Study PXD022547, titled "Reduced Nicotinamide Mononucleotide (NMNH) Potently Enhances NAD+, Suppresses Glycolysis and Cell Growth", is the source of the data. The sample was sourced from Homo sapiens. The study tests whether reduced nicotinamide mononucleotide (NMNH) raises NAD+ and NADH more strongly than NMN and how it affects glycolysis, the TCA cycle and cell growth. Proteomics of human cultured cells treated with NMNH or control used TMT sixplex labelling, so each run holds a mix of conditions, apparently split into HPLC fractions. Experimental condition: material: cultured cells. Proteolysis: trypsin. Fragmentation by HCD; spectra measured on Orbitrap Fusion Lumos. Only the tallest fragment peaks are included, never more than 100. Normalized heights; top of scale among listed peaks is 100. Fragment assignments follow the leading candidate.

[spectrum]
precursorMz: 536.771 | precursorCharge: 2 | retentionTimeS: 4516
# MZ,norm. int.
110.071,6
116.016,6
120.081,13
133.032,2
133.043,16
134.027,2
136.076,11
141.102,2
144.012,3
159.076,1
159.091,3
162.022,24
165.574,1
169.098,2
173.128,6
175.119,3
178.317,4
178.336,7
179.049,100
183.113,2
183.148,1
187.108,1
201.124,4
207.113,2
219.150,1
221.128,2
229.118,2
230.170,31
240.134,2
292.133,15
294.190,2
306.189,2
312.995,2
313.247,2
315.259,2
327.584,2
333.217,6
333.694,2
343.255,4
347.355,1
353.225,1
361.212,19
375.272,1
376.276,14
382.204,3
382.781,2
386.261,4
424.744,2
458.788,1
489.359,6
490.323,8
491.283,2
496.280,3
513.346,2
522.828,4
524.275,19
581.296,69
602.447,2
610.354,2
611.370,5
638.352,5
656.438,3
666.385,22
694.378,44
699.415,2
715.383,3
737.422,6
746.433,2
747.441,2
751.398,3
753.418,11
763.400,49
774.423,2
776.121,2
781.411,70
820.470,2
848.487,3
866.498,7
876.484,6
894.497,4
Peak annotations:
179.049: y1
292.133: y2
361.212: b1
524.275: b2
581.296: b3
694.378: b4
781.411: b5
894.497: b6
763.400: b5-H2O
876.484: b6-H2O
333.217: a1
496.280: a2
666.385: a4
753.418: a5
866.498: a6
173.128: int(IS-CO)
183.113: int(IS-H2O)
201.124: int(IS)
133.043: imm(C(cam))
136.076: imm(Y)
230.170: tag ion
Assignment: [TMT6plex]-MYGISLC[Carbamidomethyl]
ID confidence: 98%
Formula: C44[13C]4H78N9[15N]O13S2
Share of listed intensity explained: 72%
Species: Homo sapiens
Measured neutral mass: 1071.527 Da
Cleavage: one end was not made by the enzyme